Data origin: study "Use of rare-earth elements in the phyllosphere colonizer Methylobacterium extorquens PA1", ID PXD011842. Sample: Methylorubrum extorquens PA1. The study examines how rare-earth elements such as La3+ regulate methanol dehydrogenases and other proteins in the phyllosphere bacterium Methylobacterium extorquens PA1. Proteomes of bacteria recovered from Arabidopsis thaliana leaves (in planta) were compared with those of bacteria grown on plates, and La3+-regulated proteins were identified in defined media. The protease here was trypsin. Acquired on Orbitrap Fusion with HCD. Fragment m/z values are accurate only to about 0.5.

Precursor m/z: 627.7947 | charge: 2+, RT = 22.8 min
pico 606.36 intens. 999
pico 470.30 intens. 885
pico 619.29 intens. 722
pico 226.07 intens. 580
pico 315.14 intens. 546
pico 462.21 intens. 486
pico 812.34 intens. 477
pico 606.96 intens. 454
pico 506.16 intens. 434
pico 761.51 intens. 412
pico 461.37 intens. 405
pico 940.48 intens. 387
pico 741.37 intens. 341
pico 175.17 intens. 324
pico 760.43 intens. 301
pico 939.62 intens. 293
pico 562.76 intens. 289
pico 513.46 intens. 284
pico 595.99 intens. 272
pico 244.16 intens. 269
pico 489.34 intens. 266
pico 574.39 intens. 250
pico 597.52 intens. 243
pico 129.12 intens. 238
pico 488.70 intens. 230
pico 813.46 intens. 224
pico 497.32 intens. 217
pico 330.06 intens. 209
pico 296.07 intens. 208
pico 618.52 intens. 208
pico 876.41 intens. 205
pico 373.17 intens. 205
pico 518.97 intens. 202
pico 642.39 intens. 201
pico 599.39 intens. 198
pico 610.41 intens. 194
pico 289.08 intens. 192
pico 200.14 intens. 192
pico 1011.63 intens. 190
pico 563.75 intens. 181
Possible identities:
1. (carb)-SLAQADHAENR [high, 85%]
Molecular formula: C49H79N19O20
Neutral mass: 1253.575 Da
Order not fixed by the main ion series: D6-H7, A8-E9
Interpreted peaks: y1 175.17, b2-H2O 226.07, b2 244.16, y2 289.08, b3 315.14, y4 489.34, b5-NH3 497.32, y9++ 506.16, y10++ 562.76, y6 741.37, y7 812.34, y7 iso1 813.46, y8 940.48, y9 1011.63